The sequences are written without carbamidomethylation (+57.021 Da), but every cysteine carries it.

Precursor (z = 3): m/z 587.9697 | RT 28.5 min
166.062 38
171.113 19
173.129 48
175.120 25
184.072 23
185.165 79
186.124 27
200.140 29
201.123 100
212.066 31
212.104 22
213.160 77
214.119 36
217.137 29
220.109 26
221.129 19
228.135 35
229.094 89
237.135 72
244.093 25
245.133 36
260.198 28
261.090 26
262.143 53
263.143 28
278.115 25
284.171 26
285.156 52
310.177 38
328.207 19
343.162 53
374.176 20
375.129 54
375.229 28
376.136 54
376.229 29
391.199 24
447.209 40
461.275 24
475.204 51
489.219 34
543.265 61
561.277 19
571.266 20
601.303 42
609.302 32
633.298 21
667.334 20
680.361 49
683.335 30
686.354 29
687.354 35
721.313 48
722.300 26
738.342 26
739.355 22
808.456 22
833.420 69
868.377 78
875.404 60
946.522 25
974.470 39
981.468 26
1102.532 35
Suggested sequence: LGNLYVQVHEGFTER, high
Modifications: none
Molecular formula: C79H120N22O24
Precursor error: +1.5 ppm
Measured neutral mass: 1760.887 Da
Residues whose order the peaks leave open: L1-G2, L4-Y5, G11-E14
Peak annotations:
175.120 y1
609.302 y5
738.342 y6
875.404 y7
974.470 y8
1102.532 y9
601.303 y10²⁺
171.113 b2
285.156 b3
721.313 y6-NH3

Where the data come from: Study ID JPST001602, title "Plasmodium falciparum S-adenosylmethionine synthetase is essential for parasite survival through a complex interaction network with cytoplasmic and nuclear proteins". Sample conditions: organism: Plasmodium falciparum; strain: NF54; extract: streptavidin pull-down of biotinylated proteins; method: nanoLC-MS/MS Orbitrap Exploris 480 DDA positive mode. The protease here was trypsin. Spectra were acquired by HCD fragmentation.